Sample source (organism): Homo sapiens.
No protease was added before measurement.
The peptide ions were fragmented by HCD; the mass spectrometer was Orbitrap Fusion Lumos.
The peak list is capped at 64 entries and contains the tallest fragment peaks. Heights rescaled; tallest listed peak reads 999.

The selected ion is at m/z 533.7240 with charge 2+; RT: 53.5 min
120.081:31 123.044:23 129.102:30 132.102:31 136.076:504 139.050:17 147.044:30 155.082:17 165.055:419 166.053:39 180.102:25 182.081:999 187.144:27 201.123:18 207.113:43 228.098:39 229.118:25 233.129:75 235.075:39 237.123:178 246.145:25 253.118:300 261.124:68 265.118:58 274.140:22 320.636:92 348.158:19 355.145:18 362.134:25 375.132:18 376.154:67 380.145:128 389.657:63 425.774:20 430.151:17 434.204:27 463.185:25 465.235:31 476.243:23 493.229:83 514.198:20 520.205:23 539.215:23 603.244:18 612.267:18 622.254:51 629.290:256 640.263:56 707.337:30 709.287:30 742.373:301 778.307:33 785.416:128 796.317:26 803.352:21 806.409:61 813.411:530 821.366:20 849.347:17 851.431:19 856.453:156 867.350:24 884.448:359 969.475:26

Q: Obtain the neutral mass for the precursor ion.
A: Taking the proton mass 1.00728 off the m/z and then multiplying by 2 gives 1065.433 Da.

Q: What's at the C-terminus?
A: Tyrosine [Y].

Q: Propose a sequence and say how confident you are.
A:
  TYDLM(ox)SSAY (high)

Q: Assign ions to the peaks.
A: 182.081 is y1, 253.118 is y2, 265.118 is b2, 380.145 is b3, 493.229 is b4, 640.263 is b5, 362.134 is b3-H2O, 622.254 is b5-H2O, 709.287 is b6-H2O, 796.317 is b7-H2O, 821.366 is b8-CH4SO, 867.350 is b8-H2O, 237.123 is a2, 465.235 is a4, 612.267 is a5, 201.123 is internal-DL-CO, 229.118 is internal-DL, 235.075 is internal-M(ox)S, 261.124 is internal-LM(ox), 348.158 is internal-LM(ox)S, 376.154 is internal-DLM(ox), 463.185 is internal-DLM(ox)S, 539.215 is internal-YDLM(ox), 136.076 is imm. Y

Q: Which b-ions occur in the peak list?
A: b2, b3, b4 and b5.